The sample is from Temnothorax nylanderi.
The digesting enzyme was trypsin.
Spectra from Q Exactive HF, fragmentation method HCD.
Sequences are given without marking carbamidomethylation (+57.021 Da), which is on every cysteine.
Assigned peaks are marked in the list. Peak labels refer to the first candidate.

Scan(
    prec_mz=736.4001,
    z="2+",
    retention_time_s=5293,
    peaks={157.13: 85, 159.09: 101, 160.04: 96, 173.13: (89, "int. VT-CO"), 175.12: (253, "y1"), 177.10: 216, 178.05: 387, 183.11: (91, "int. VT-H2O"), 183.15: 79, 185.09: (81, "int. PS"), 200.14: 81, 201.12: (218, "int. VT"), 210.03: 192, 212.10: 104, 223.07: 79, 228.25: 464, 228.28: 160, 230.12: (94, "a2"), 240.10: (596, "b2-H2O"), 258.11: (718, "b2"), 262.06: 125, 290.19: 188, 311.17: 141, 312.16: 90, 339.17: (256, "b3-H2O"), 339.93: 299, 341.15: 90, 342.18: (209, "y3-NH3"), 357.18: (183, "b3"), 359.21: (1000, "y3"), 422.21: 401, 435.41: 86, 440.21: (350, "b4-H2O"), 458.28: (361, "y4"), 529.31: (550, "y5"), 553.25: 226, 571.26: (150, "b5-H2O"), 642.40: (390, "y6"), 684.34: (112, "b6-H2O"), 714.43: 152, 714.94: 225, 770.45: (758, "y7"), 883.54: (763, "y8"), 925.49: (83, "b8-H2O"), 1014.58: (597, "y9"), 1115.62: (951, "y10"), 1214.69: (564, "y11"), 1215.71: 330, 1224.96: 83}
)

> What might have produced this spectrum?
EQVTMLQIAVPSR
Assignment confidence: 99%

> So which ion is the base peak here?
For m/z 359.21, the assignment is y3: the last 3 residues (PSR), charge 1+.